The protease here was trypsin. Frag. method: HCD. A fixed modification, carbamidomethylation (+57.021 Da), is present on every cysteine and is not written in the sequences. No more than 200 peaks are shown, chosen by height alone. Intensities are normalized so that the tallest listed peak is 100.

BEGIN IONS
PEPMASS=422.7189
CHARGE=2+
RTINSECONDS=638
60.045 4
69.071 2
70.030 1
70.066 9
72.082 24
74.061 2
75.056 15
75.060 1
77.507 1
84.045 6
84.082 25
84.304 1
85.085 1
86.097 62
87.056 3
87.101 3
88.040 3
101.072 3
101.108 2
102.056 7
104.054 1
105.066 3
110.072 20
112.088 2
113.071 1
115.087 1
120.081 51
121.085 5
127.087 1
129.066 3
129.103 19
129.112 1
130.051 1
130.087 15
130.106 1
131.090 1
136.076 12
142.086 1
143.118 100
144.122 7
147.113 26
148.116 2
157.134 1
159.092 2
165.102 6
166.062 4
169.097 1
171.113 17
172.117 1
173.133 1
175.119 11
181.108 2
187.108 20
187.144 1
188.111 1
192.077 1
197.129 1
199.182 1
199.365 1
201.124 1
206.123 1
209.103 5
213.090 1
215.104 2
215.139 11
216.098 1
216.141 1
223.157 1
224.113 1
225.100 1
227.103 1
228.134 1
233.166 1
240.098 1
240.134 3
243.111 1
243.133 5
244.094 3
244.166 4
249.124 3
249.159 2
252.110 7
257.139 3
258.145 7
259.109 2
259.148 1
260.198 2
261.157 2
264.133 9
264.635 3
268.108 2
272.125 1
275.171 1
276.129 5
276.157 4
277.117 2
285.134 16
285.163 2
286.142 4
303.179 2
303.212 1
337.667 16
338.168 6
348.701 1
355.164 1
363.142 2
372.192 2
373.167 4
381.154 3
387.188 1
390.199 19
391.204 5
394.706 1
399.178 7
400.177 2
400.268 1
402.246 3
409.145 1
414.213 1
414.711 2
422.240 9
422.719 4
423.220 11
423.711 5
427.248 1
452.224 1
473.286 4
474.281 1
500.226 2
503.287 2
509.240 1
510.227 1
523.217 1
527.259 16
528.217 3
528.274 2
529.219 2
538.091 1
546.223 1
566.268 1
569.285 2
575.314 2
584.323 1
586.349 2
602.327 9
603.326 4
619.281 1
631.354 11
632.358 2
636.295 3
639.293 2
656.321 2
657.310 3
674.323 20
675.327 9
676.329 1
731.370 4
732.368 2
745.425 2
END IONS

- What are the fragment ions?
  147.113 → y1
276.157 → y2
390.199 → y3
527.259 → y4
264.133 → y4++
674.323 → y5
337.667 → y5++
171.113 → b2
569.285 → b5
129.103 → y1-H2O
130.087 → y1-NH3
258.145 → y2-H2O
372.192 → y3-H2O
510.227 → y4-NH3
656.321 → y5-H2O
143.118 → a2
422.719 → prec++
216.098 → int NE-CO
224.113 → int HN-CO
244.094 → int NE
252.110 → int HN
257.139 → int FH-CO
285.134 → int FH
363.142 → int HNE-H2O
381.154 → int HNE
399.178 → int FHN
528.217 → int FHNE
84.045 → imm(E-H2O)
84.082 → imm(K-NH3)
86.097 → imm(L/I)
87.056 → imm(N)
101.108 → imm(K)
102.056 → imm(E)
110.072 → imm(H)
120.081 → imm(F)
85.085 → imm(K-NH3) isotope
87.101 → imm(L/I) isotope
121.085 → imm(F) isotope
131.090 → y1-NH3 isotope
144.122 → a2 isotope
148.116 → y1 isotope
172.117 → b2 isotope
259.148 → y2-H2O isotope
264.635 → y4++ isotope
338.168 → y5++ isotope
391.204 → y3 isotope
400.177 → int FHN isotope
529.219 → int FHNE isotope
675.327 → y5 isotope
676.329 → y5 2nd isotope

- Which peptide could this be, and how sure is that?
  GIFHNEK (95%)

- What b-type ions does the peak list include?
  b2 and b5.